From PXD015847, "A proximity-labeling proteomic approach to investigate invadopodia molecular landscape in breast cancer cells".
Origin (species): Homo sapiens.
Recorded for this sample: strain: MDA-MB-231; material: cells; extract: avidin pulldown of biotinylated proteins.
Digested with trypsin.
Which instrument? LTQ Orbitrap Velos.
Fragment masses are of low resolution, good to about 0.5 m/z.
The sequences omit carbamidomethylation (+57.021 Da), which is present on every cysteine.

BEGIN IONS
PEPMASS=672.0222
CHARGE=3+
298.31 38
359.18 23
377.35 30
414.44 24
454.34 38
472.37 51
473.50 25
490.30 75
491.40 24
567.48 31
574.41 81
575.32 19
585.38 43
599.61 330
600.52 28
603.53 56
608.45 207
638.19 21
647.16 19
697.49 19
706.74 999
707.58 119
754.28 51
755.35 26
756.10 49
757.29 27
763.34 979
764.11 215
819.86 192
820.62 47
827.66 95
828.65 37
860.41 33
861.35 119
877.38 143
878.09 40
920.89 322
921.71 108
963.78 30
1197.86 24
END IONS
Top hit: SSSDLITLPATTPPCPTKK (99%)
Formula: C87H148N22O30S | Error: -0.2 ppm | Explained intensity: 71% | Protein's organism: Homo sapiens | Observed mass: 2013.045 Da
Peak identities: [(359.18, "b4-H2O"), (377.35, "b4"), (414.44, "y7++"), (472.37, "b5-H2O"), (490.30, "b5"), (491.40, "b5 isotope"), (599.61, "y11++"), (603.53, "b6"), (706.74, "y13++"), (754.28, "y14-H2O++"), (763.34, "y14++"), (819.86, "y15++"), (827.66, "y7"), (828.65, "y7 isotope"), (877.38, "y16++"), (920.89, "y17++"), (1197.86, "y11")]